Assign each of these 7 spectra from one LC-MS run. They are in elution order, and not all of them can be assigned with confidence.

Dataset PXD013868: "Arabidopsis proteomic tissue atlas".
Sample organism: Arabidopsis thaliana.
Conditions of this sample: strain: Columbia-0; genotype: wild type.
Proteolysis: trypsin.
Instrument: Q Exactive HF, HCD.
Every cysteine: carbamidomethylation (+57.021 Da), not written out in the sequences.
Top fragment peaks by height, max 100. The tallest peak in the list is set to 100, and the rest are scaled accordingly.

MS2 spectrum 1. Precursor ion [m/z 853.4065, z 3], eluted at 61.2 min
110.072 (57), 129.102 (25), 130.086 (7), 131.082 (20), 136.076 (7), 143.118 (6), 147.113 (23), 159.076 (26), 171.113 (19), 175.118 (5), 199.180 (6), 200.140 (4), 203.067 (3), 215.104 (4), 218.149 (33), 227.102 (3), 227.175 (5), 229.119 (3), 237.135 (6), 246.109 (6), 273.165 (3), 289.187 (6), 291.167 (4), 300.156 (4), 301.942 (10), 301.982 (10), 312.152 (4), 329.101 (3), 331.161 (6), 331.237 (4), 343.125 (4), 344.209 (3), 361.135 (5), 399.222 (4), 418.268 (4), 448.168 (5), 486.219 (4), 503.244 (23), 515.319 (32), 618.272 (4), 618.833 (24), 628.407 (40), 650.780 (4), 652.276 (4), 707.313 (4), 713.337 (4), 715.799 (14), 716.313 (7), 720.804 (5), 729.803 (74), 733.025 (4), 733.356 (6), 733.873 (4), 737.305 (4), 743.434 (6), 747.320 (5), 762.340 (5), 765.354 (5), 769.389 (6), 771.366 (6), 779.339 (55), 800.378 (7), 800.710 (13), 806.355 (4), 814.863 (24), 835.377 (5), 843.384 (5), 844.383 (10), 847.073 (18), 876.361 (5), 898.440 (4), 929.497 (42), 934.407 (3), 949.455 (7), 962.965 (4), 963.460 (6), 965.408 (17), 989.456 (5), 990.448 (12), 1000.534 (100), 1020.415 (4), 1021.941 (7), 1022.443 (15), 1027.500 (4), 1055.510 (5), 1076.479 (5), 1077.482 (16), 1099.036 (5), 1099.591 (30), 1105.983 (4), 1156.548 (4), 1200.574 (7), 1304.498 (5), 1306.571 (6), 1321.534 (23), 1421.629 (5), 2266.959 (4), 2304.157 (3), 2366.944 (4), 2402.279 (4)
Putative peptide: SASDSGKEEEATEHVAGEDLPSLAK with an M+1 precursor
Reliability: firm, 99%
Alternative assignments: none in contention
PTMs: none; Chemical formula: C105H169N29O45; Calculated mass: 2556.1827 Da; Measured neutral mass: 2557.198 Da (M+1 peak)
Ion assignments: y_10 = 1000.534 | b_14++ = 729.803 | immonium H = 110.072 | b_15++ = 779.339 | y_9 = 929.497 | y_6 = 628.407 | y_2 = 218.149 | y_5 = 515.319 | y_11 = 1099.591 | b_2 = 159.076 | y_1-H2O = 129.102 | y_12++ = 618.833 | b_16++ = 814.863 | y_1 = 147.113 | b_13 = 1321.534 | a_2 = 131.082 | int. VA = 171.113 | prec-H2O+++ = 847.073 | b_19++ = 965.408 | b_20++ iso1 = 1022.443 | y_23+++ iso1 = 800.710 | y_1-NH3 = 130.086 | b_20++ = 1021.941 | y_23+++ = 800.378 | y_18++ iso1 = 963.460 | y_22+++ = 771.366 | y_15++ = 769.389 | b_3 = 246.109 | int. HV = 237.135 | y_7 = 743.434 | int. VA-CO = 143.118 | y_20++ = 1055.510 | b_4 = 361.135 | b_5 = 448.168 | b_8 = 762.340 | b_13-NH3 = 1304.498 | b_14-H2O++ = 720.804 | y_21++ = 1099.036 | y_17++ = 898.440 | y_18++ = 962.965 | y_22++ = 1156.548 | y_4 = 418.268 | b_4-H2O = 343.125 | b_13-H2O++ = 652.276 | b_16-NH3++ = 806.355 | y_14++ = 733.873 | y_3 = 331.237 | y_2-H2O = 200.140 | b_10 = 1020.415 | int. SD = 203.067 | int. DL = 229.119

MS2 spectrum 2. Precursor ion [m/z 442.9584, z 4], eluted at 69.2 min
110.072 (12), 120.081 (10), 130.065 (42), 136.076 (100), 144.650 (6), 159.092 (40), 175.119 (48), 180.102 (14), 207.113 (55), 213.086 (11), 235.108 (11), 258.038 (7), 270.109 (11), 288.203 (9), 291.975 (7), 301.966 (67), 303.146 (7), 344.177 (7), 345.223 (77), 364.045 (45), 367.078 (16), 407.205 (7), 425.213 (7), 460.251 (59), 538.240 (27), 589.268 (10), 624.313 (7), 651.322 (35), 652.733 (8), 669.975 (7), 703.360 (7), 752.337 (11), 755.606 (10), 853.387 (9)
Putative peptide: YRPDGYTPDGWDGLR with an M+1 precursor
Reliability: firm, 99%
Alternative assignments: none in contention
PTMs: none; Chemical formula: C79H110N22O25; Calculated mass: 1766.8012 Da; Measured neutral mass: 1767.804 Da (M+1 peak)
Ion assignments: immonium Y = 136.076 | y_3 = 345.223 | y_4 = 460.251 | y_1 = 175.119 | immonium W = 159.092 | b_6 = 752.337 | int. PD = 213.086 | int. PDG = 270.109 | b_5 = 589.268 | y_2 = 288.203 | b_7 = 853.387 | y_6 = 703.360 | b_2-NH3 = 303.146

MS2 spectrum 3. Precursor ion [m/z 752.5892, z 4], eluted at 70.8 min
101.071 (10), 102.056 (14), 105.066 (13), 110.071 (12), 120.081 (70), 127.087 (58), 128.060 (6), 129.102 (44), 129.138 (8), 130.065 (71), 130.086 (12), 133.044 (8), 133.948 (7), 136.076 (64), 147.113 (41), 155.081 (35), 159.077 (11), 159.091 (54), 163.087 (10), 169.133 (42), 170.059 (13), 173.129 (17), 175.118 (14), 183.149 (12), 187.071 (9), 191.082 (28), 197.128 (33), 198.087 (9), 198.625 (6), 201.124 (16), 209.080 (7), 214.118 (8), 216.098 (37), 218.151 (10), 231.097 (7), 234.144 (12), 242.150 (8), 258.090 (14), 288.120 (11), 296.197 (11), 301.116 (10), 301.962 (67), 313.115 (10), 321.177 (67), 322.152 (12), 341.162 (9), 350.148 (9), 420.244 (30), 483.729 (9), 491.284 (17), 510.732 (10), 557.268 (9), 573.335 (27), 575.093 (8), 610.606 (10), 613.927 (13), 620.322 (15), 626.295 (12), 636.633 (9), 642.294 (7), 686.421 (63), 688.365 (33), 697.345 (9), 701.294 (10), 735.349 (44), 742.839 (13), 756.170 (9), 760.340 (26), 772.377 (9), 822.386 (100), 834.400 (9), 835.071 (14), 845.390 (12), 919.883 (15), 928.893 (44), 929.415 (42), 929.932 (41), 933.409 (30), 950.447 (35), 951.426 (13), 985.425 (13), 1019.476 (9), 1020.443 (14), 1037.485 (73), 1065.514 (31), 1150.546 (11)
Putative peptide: GPWM[+15.9949]EDSHELKPCWSISQSDEAVSSK with an M+1 precursor
Reliability: fair, 65%
Alternative assignments: GPWMEDSHELKPCW[+15.9949]SISQSDEAVSSK with an M+1 precursor (speculative, 25%); GPW[+15.9949]MEDSHELKPCWSISQSDEAVSSK with an M+1 precursor (speculative, 5%)
Same sequence; the site is what is uncertain.
Measured neutral mass: 3006.328 Da (M+1 peak)
Ion assignments, taking the likeliest candidate: y_8 = 822.386 | y_10 = 1037.485 | y_3 = 321.177 | a_2 = 127.087 | immonium W = 159.091 | y_1-H2O = 129.102 | b_15++ = 928.893 | y_7 = 735.349 | y_1 = 147.113 | b_2 = 155.081 | y_9 = 950.447 | y_9-NH3 = 933.409 | y_4 = 420.244 | y_5 = 491.284 | y_6 = 620.322 | b_15-H2O++ = 919.883 | y_10-NH3 = 1020.443 | immonium E = 102.056 | b_16++ = 985.425 | y_24+++ = 951.426 | y_2 = 234.144 | immonium H = 110.071 | y_1-NH3 = 130.086 | y_11 = 1150.546 | immonium Q = 101.071 | y_10-NH3++ = 510.732 | y_10-H2O = 1019.476 | b_3 = 341.162 | immonium C(cam) = 133.044

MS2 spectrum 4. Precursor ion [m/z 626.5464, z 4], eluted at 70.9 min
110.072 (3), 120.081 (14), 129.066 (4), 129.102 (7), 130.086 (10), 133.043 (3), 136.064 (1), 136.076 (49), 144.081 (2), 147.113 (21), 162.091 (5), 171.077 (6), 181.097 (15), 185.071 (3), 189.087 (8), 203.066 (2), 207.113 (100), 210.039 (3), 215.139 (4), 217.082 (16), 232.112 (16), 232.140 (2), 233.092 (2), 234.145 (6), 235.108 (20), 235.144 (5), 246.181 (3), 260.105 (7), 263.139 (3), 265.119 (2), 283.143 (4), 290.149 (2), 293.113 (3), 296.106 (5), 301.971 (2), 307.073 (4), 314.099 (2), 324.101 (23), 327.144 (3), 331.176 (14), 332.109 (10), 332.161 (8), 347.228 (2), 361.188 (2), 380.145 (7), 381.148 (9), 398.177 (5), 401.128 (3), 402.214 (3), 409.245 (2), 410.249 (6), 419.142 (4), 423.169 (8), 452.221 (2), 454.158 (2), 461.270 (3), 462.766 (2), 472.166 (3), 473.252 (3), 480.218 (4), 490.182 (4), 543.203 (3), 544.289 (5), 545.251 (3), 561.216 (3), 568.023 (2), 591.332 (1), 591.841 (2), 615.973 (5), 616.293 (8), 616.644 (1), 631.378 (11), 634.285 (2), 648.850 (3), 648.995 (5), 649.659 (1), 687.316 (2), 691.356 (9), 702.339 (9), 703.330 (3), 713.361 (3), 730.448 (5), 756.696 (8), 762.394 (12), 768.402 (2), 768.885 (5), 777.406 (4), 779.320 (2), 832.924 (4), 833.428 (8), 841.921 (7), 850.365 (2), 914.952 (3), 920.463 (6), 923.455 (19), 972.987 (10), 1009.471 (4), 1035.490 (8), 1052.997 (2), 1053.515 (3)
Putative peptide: SFYCVYEQEDKEGHVGINLSK with an M+1 precursor
Reliability: firm, 99%
Alternative assignments: none in contention
PTMs: only the fixed ones; Chemical formula: C110H164N28O37S; Calculated mass: 2501.1533 Da; Measured neutral mass: 2502.156 Da (M+1 peak)
Ion assignments: a_2 = 207.113 | immonium Y = 136.076 | int. YC = 324.101 | y_1 = 147.113 | b_2 = 235.108 | y_16++ = 923.455 | int. CV-CO = 232.112 | immonium F = 120.081 | y_6 = 631.378 | y_17++ = 972.987 | y_1-NH3 = 130.086 | y_18+++ = 702.339 | int. YCV = 423.169 | y_19+++ = 756.696 | y_15-H2O++ iso1 = 833.428 | int. CV = 260.105 | y_15++ = 841.921 | y_1-H2O = 129.102 | y_2 = 234.145 | y_7 = 730.448 | y_14-NH3++ = 768.885 | y_17+++ = 648.995 | b_3 = 398.177 | y_16+++ = 615.973 | int. VY-CO = 235.144 | int. YC-CO = 296.106 | y_14++ = 777.406 | y_15-H2O++ = 832.924 | y_4 = 461.270 | int. YE = 293.113 | immonium C(cam) = 133.043 | int. VY = 263.139 | y_16-NH3++ = 914.952 | immonium H = 110.072 | y_12++ = 648.850 | y_9++ = 462.766 | int. YE-CO = 265.119 | y_18++ = 1052.997 | y_14-H2O++ = 768.402 | y_3 = 347.228 | y_11++ = 591.332

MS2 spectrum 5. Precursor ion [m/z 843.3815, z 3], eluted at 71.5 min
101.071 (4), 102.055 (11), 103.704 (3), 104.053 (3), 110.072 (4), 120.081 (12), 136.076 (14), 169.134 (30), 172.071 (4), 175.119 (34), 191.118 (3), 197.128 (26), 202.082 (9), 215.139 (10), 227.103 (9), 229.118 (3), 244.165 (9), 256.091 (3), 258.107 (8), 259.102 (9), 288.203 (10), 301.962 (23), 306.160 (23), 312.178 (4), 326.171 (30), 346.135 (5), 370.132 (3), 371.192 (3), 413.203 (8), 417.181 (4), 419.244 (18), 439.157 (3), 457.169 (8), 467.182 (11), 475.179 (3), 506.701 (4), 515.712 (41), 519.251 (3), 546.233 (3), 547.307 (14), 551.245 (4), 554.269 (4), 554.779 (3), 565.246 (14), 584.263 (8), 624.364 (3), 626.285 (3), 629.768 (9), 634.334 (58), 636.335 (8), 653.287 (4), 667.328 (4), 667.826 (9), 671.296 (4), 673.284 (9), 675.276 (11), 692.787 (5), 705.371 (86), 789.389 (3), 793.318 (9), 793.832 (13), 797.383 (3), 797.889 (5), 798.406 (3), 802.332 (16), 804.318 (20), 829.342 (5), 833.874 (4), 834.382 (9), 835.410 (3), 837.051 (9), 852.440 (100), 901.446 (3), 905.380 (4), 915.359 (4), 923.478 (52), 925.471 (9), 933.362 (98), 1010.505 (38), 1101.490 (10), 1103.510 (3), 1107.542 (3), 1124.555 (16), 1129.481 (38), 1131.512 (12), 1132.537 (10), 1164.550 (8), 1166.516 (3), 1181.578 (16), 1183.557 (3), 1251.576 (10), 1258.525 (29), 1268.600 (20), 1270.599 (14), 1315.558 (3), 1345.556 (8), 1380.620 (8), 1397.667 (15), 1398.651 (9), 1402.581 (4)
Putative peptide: MEREEEEPVESGNSAFASQLMR with an M+2 precursor
Reliability: firm, 99%
Alternative assignments: none in contention
PTMs: none; Chemical formula: C103H164N30O40S2; Calculated mass: 2525.1163 Da; Measured neutral mass: 2527.123 Da (M+2 peak)
Ion assignments: y_7 = 852.440 | b_7 = 933.362 | y_6 = 705.371 | y_5 = 634.334 | y_8 = 923.478 | b_8++ = 515.712 | y_9 = 1010.505 | b_9 = 1129.481 | y_1 = 175.119 | int. EPV = 326.171 | int. PV-CO = 169.134 | b_10 = 1258.525 | int. PV = 197.128 | y_2 = 306.160 | b_6 = 804.318 | y_12 = 1268.600 | y_3 = 419.244 | b_14++ = 802.332 | y_10 = 1124.555 | y_11 = 1181.578 | y_4 = 547.307 | b_9++ = 565.246 | immonium F = 120.081 | b_5 = 675.276 | b_7++ = 467.182 | immonium E = 102.055 | y_12-NH3 = 1251.576 | a_9 = 1101.490 | int. NS = 202.082 | int. EP = 227.103 | int. SGN = 259.102 | b_14-H2O++ = 793.318 | b_11++ = 673.284 | b_10++ = 629.768 | y_11-NH3 = 1164.550 | y_13-NH3 = 1380.620 | b_11 = 1345.556 | int. PVES = 413.203 | b_12-H2O++ = 692.787 | y_15++ iso1 = 797.889 | int. SGNS = 346.135 | b_15-NH3++ = 829.342 | b_12 = 1402.581 | int. GN = 172.071 | immonium Q = 101.071 | b_7-H2O = 915.359 | b_8-H2O++ = 506.701 | y_10-NH3++ = 554.269 | immonium M = 104.053 | int. VE = 229.118 | y_7-NH3 = 835.410 | b_4 = 546.233 | y_15++ = 797.383

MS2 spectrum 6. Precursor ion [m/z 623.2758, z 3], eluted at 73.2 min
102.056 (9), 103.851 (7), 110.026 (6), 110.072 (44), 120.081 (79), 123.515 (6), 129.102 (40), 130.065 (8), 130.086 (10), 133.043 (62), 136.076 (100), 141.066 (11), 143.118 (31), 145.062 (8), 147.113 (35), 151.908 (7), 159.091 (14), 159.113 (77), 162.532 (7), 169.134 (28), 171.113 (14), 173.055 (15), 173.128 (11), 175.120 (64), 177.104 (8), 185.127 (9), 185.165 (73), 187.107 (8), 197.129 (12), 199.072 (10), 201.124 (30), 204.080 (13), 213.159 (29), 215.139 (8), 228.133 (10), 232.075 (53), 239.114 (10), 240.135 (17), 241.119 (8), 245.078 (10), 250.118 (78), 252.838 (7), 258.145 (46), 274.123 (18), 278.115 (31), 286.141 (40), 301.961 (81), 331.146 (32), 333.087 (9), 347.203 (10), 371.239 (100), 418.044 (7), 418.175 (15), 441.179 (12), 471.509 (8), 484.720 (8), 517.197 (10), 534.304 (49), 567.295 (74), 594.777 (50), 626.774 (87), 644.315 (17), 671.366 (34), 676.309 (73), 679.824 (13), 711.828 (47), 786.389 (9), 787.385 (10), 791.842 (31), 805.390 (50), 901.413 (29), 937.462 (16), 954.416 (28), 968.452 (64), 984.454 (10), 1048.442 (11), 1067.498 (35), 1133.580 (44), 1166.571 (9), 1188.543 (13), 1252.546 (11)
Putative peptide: N[+0.9840]GLCAVGFM[+15.9949]DDHYPVR
Reliability: good, 90%
Alternative assignments: none in contention
PTMs: deamidation on N1 and oxidation on M9; Chemical formula: C80H118N22O26S2; Calculated mass: 1866.8029 Da; Measured neutral mass: 1866.806 Da
Ion assignments: y_3 = 371.239 | immonium Y = 136.076 | y_10++ = 626.774 | immonium F = 120.081 | y_11++ = 676.309 | y_1 = 175.120 | immonium C(cam) = 133.043 | y_10-CH4SO++ = 594.777 | y_4 = 534.304 | y_12++ = 711.828 | a_3 = 258.145 | immonium H = 110.072 | b_3 = 286.141 | y_5 = 671.366 | int. GLC = 331.146 | y_13++ = 791.842 | y_7 = 901.413 | b_2 = 173.055 | y_10-CH4SO = 1188.543 | y_12-CH4SO++ = 679.824 | y_10 = 1252.546 | y_8 = 1048.442 | int. AVG = 228.133 | y_8-CH4SO = 984.454 | y_6 = 786.389 | a_2 = 145.062

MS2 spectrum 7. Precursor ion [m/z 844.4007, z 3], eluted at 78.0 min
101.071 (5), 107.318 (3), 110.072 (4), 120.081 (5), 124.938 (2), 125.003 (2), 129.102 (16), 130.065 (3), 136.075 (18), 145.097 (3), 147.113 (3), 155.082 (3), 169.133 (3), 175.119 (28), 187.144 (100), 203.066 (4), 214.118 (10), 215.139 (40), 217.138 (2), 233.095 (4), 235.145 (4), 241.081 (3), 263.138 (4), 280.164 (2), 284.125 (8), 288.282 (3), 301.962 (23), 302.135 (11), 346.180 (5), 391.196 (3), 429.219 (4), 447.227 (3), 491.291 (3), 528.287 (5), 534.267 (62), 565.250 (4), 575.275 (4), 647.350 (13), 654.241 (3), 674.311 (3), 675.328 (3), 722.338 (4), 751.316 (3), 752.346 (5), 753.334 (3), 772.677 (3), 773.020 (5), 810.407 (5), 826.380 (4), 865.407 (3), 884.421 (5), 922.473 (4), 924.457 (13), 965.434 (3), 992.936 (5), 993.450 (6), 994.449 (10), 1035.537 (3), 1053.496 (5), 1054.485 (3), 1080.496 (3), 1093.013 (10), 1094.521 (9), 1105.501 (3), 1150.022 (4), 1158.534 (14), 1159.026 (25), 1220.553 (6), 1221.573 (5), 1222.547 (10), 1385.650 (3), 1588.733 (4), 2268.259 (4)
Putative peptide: TIMTVCHVYDKEENYIPFDR with an M+1 precursor
Reliability: firm, 99%
Alternative assignments: none in contention
PTMs: only the fixed ones; Chemical formula: C112H168N28O35S2; Calculated mass: 2529.1668 Da; Protein match: Omega-6 fatty acid desaturase, chloroplastic (FAD6, P46312); Location: 408-427; Measured neutral mass: 2530.180 Da (M+1 peak)
Ion assignments: a_2 = 187.144 | y_4 = 534.267 | b_2 = 215.139 | y_1 = 175.119 | y_18++ iso1 = 1159.026 | immonium Y = 136.075 | y_18++ = 1158.534 | y_5 = 647.350 | y_7 = 924.457 | y_17++ = 1093.013 | b_10 = 1220.553 | y_15++ = 992.936 | y_8 = 1053.496 | y_6 = 810.407 | immonium F = 120.081 | b_5-H2O = 528.287 | b_3 = 346.180 | int. VY = 263.138 | y_18-NH3++ = 1150.022 | b_4-H2O = 429.219 | int. MT = 233.095 | immonium H = 110.072 | int. VY-CO = 235.145 | y_12 = 1588.733 | b_9 = 1105.501 | int. NYI = 391.196 | b_4 = 447.227